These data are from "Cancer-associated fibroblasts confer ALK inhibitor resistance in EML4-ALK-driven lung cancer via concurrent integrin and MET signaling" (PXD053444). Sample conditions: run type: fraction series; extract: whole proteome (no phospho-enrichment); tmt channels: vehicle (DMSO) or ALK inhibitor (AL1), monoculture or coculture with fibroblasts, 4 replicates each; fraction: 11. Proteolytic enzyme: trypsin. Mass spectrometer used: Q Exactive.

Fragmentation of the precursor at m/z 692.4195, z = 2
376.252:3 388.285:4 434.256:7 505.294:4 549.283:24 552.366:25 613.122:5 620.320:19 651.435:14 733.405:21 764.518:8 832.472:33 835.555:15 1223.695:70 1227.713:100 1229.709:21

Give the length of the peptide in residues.
A total of 7 residues.

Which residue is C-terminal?
The residue is lysine (K).

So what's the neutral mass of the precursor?
The value is 1382.824 Da, the product of (m/z − 1.00728) and 2.

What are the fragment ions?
{"b1": 434.256, "b2": 549.283, "y2": 552.366, "b3": 620.320, "y3": 651.435, "b4": 733.405, "y4": 764.518, "b5": 832.472, "y5": 835.555}

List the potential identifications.
[+304.2071]-EDALVTK[+304.2071]
Reliability: 99%

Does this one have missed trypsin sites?
Missed cleavages: none.

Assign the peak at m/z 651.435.
Peak m/z 651.435 -> y3: the last 3 residues (VTK), charge 1+.

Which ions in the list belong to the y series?
y2, y3, y4 and y5.